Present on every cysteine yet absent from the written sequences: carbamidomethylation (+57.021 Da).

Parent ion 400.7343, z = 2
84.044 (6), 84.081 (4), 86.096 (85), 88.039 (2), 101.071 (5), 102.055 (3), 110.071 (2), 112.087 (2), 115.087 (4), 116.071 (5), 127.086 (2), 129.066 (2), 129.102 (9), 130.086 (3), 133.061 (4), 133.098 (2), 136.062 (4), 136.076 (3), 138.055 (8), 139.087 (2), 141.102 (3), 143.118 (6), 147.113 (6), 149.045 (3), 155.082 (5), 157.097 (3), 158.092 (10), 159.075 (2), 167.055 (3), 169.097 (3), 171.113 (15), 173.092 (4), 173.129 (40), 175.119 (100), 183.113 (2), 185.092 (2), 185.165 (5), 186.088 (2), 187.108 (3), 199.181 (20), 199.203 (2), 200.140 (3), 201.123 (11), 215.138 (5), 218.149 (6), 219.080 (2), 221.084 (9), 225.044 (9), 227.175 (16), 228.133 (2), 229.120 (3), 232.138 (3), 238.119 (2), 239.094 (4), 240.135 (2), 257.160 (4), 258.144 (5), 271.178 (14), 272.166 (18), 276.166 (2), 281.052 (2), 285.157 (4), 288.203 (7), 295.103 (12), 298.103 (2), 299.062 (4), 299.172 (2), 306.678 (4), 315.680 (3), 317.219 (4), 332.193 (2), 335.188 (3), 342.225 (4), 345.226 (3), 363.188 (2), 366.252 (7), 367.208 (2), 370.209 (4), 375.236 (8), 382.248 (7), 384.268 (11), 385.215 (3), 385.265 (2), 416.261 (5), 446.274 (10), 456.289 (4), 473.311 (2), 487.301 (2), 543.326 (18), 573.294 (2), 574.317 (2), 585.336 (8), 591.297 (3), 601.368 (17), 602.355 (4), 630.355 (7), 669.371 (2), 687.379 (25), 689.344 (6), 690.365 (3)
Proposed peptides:
* IGSPAVTR (prob. 99%)
Modified residues: none | Chemical formula: C34H61N11O11 | Mass error: -1.4 ppm | Intensity explained: 53% | Bond coverage: 7 of 7 | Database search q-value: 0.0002 | Precursor neutral mass: 799.454 Da
Interpreted peaks:
* 175.12 = y(1)
* 86.10 = imm. L/I
* 173.13 = int VT-28
* 687.38 = y(7)
* 272.17 = y(5)^2
* 543.33 = y(5)
* 171.11 = b(2)
* 201.12 = int VT
* 158.09 = y(1)-17
* 446.27 = y(4)
* 375.24 = y(3)
* 630.36 = y(6)
* 143.12 = a(2)
* 258.14 = b(3)
* 306.68 = y(6)-18^2
* 169.10 = int PA
* 157.10 = int SP-28
* 141.10 = int PA-28
* 315.68 = y(6)^2
* 335.19 = y(7)-18^2
* 669.37 = y(7)-18
* 112.09 = imm. R-17
* 183.11 = int VT-18
* 276.17 = y(2)
* 185.09 = int SP
* 240.14 = b(3)-18

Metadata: Proteolytic enzyme: trypsin. The spectra come from Orbitrap Exploris 240, and fragmentation was by HCD.